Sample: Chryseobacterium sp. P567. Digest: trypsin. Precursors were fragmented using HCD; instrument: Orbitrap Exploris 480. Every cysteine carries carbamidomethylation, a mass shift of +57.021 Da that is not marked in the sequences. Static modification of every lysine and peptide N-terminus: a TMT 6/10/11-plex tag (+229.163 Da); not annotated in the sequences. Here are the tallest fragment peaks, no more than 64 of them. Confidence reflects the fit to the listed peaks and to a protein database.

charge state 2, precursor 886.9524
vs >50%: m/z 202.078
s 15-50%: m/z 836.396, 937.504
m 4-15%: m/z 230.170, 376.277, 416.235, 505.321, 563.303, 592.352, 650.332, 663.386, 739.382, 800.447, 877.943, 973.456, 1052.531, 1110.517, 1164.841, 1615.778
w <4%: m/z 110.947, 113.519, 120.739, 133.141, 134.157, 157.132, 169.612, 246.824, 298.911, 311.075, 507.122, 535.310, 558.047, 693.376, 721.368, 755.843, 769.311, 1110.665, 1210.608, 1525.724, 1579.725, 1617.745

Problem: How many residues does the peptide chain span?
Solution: The peptide is 12 residues long.

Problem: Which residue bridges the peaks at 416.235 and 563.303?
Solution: The distance between the peaks is 147.068, which fits the residue mass of phenylalanine (F), 147.068.

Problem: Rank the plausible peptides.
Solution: GEFSADHHASEK
How sure: 0.99
Lower-ranked matches: none

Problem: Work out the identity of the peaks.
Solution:
| m/z | ion |
|---|---|
| 230.17 | whole tag |
| 376.28 | y1 |
| 416.24 | b2 |
| 505.32 | y2 |
| 535.31 | a3 |
| 563.30 | b3 |
| 592.35 | y3 |
| 650.33 | b4 |
| 663.39 | y4 |
| 693.38 | a5 |
| 721.37 | b5 |
| 800.45 | y5 |
| 836.40 | b6 |
| 877.94 | parent-H2O++ |
| 937.50 | y6 |
| 973.46 | b7 |
| 1052.53 | y7 |
| 1110.52 | b8 |
| 1210.61 | y9 |

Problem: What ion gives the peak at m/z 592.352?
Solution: m/z: 592.352 | Ion: y3 | Description: the last 3 residues (SEK), charge 1+

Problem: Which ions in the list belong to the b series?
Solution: b2, b3, b4, b5, b6, b7 and b8.